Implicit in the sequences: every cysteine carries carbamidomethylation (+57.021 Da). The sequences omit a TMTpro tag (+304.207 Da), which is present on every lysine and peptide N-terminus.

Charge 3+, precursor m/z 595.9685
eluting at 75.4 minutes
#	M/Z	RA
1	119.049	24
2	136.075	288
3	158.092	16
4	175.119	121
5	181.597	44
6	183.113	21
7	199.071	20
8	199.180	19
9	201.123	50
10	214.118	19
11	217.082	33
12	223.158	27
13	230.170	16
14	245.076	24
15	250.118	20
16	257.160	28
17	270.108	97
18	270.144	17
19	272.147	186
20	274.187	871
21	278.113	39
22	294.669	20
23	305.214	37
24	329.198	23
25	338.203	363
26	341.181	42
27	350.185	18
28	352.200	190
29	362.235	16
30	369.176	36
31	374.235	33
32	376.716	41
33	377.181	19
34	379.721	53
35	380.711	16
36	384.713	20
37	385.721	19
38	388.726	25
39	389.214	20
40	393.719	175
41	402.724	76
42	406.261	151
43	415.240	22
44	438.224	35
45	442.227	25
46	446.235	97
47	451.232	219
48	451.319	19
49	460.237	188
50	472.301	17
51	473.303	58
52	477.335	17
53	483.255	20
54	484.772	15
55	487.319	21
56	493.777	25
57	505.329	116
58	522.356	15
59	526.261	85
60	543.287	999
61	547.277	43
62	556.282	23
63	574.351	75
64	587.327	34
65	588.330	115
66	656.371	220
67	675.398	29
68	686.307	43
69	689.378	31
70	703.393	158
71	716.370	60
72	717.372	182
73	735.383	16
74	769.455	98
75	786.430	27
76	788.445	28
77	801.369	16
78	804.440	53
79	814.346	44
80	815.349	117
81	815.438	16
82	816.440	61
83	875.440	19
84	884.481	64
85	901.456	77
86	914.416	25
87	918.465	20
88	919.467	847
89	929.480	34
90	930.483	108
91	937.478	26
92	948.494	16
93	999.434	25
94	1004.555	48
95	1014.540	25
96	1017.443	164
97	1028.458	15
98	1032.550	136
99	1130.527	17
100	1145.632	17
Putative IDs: {"TVS(ph)ETDIIPGDVR": 0.99}
Elemental formula: C67[13C]7H126N17[15N]2O29P
Precursor mass error: -2.5 ppm
Intensity explained: 57%
Protein match: Xin actin-binding repeat-containing protein 2 (Xirp2, Q4U4S6)
Protein positions: 1574-1586
Organism: Mus musculus
Order taken from the database: S3-E4
Fragment annotation: y1 at 175.119; y2 at 274.187; y3 at 389.214; y4 at 446.235; y5 at 543.287; y5++ at 272.147; y6 at 656.371; y7 at 769.455; y8 at 884.481; b1 at 406.261; b2 at 505.329; b4 at 801.369; b6 at 1017.443; b7 at 1130.527; y1-NH3 at 158.092; y2-NH3 at 257.160; y5-NH3 at 526.261; y7-NH3++ at 376.716; b2-H2O at 487.319; b3-H3PO4 at 574.351; b4-H3PO4 at 703.393; b5-H3PO4 at 804.440; b6-H3PO4 at 919.467; b6-H2O at 999.434; b7-H3PO4 at 1032.550; b8-H3PO4 at 1145.632; a2 at 477.335; int TD-H2O at 199.071; int TD at 217.082; int PGD at 270.108; int PGDV at 369.176; cleaved tag at 305.214

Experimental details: Organism: Mus musculus. The digestion used trypsin. Note that fragmentation was by HCD.